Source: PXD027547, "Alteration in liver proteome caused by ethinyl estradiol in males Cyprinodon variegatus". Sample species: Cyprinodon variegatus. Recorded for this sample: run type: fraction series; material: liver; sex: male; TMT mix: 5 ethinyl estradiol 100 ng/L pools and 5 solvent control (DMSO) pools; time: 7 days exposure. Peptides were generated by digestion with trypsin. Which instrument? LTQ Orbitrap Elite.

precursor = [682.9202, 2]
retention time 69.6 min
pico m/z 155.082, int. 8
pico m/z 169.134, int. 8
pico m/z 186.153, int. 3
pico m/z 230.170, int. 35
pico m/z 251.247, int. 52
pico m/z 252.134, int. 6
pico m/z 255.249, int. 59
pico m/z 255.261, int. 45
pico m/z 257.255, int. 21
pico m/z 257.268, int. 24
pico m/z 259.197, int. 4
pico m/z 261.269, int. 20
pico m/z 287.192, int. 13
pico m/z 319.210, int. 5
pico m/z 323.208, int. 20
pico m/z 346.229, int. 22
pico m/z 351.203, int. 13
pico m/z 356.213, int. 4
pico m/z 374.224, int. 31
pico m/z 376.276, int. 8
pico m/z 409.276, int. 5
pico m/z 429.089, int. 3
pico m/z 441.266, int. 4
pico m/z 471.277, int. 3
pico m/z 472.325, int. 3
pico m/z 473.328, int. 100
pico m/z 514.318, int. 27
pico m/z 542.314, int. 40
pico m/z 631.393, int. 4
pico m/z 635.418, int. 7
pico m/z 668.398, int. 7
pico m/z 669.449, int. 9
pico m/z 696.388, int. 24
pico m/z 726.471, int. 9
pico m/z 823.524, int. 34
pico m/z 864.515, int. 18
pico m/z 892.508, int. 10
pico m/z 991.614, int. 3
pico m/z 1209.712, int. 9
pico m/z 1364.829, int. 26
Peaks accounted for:
376.276  y1
473.328  y2
669.449  y4
726.471  y5
823.524  y6
991.614  y8
287.192  b1
374.224  b2
471.277  b3
542.314  b4
696.388  b6
892.508  b8
356.213  b2-H2O
259.197  a1
346.229  a2
514.318  a4
864.515  a8
1364.829  precursor
155.082  int PG
252.134  int PGP
351.203  int PGPV
230.170  cleaved tag
Peptide call: [TMT6plex]-GSPAPGPVPK[TMT6plex]
Confidence: near certain, 99%
Theoretical neutral mass: 1363.8229 Da; Precursor mass error: +2.1 ppm; Protein's organism: Cyprinodon variegatus; Precursor neutral mass: 1363.826 Da; Order not fixed by the main ion series: P7-V8